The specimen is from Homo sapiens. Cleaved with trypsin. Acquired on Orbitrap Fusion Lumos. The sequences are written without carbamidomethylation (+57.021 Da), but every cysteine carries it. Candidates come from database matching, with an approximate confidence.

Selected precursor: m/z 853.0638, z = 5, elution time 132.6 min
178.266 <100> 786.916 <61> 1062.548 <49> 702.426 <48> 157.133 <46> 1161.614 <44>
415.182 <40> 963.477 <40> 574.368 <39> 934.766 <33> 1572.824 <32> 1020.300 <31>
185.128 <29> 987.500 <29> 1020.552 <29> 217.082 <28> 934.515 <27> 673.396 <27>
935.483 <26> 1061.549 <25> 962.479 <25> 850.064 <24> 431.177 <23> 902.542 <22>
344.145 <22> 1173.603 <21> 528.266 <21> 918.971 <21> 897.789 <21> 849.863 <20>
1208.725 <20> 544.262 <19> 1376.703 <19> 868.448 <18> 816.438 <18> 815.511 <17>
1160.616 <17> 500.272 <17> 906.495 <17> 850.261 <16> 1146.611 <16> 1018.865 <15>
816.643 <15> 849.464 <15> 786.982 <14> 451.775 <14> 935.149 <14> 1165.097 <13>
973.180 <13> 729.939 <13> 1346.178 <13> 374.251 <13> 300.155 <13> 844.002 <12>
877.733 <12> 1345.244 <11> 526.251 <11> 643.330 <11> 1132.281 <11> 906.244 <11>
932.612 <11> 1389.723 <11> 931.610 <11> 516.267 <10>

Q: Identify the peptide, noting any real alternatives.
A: ALDDILNLKLVHILNMVTGTIHTYPVTEDESLQSLKAR (99%)

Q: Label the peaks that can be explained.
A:
157.13,a2
185.13,b2
217.08,int ES
300.16,b3
344.15,int LDD
374.25,y3
415.18,b4
451.78,y8^2
500.27,a5
528.27,b5
574.37,y5
673.40,b12^2
702.43,y6
729.94,b13^2
786.92,y14^2
815.51,y7
849.46,precursor-18^5
868.45,y15^2
902.54,y8
918.97,y16^2
935.15,y25^3
935.48,y25^3 M+1
987.50,y17^2
1146.61,y10
1165.10,y21-17^2
1173.60,y21^2
1208.73,b11
1345.24,b24^2
1376.70,y12
1572.82,y14